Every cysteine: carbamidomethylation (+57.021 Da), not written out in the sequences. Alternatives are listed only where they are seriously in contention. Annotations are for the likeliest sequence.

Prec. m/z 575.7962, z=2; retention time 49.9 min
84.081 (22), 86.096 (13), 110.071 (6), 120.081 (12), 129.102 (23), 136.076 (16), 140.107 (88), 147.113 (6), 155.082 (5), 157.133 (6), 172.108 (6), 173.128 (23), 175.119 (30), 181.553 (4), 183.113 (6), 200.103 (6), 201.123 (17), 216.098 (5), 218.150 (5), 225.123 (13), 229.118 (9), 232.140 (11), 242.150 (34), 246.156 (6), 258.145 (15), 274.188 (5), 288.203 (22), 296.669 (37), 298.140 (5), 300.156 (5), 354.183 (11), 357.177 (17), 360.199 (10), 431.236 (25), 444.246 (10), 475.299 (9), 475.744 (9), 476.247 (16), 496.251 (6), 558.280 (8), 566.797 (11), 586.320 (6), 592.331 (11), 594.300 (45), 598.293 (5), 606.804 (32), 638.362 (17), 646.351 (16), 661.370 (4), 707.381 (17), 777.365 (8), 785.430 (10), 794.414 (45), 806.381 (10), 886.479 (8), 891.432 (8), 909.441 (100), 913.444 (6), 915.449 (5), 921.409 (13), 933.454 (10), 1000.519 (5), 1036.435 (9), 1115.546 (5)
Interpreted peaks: 175.12 is y1, 232.14 is y2, 360.20 is y3, 431.24 is y4, 594.30 is y5, 707.38 is y6, 794.41 is y7, 909.44 is y8, 242.15 is b2, 357.18 is b3, 891.43 is y8-H2O, 225.12 is b2-NH3, 172.11 is int AQ-CO, 173.13 is int SL-CO, 183.11 is int SL-H2O, 200.10 is int AQ, 201.12 is int SL, 300.16 is int K(prop)D, 476.25 is int LYAQ, 86.10 is imm. L/I, 136.08 is imm. Y
ID: GK(prop)DSLYAQGR (90%)
Precursor mass error: +0.0 ppm
Bonds covered: 8 of 9
Source protein: Ribosomal protein eL42-like (RPL36AL, Q969Q0)
Observed mass: 1149.578 Da

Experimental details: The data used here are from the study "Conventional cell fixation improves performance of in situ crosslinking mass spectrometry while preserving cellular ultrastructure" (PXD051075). The study covers Escherichia coli and Homo sapiens. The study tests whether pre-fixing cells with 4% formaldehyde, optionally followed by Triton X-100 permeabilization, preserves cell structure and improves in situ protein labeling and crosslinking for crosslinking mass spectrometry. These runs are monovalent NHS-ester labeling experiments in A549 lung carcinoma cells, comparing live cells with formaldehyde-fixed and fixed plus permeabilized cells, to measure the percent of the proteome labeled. Recorded for this sample: strain: A549; material: cells; treatment: 4% formaldehyde fixation; dose: 1 mM labeling reagent; time: 30 min labeling; medium: Ham's F-12K with 10% FBS. The protein sample was treated with trypsin for digestion. Spectra from Orbitrap Eclipse, fragmentation method HCD.